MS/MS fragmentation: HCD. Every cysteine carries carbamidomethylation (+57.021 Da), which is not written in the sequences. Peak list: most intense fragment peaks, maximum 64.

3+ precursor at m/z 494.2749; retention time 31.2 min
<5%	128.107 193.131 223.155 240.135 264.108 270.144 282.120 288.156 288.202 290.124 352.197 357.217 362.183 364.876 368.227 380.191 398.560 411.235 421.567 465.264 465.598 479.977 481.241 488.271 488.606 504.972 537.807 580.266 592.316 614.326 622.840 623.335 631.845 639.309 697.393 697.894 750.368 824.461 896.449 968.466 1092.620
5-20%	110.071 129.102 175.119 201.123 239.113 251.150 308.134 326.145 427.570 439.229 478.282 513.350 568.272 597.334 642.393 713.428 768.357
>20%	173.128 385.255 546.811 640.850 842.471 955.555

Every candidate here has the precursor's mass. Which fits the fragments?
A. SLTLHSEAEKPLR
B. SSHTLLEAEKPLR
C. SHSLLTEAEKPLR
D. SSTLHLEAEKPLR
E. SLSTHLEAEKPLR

Chosen: E (SLSTHLEAEKPLR).

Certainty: 0.99
Fragment assignments: immonium H (110.071), a2 (173.128), y1 (175.119), y3^2+ (193.131), b2 (201.123), int(HL-CO) (223.155), int(TH) (239.113), int(HL) (251.150), b3-H2O (270.144), b3 (288.156), y2 (288.202), int(STH-H2O) (308.134), int(STH) (326.145), int(THL) (352.197), y6^2+ (357.217), int(HLE-H2O) (362.183), y3-NH3 (368.227), int(HLE) (380.191), y3 (385.255), y10^3+ (398.560), y11^3+ (427.570), int(LSTH) (439.229), y12^3+ (465.264), y12^3+ isotope (465.598), y8^2+ (478.282), int(THLE) (481.241), p-H2O^3+ (488.271), p-H2O^3+ isotope (488.606), y4 (513.350), y9-H2O^2+ (537.807), y9^2+ (546.811), y10^2+ (597.334), y11-H2O^2+ (631.845), y11^2+ (640.850), y5 (642.393), y12^2+ (697.393), y12^2+ isotope (697.894), y6 (713.428), y7-H2O (824.461), y7 (842.471), y8 (955.555), b9 (968.466), y9 (1092.620)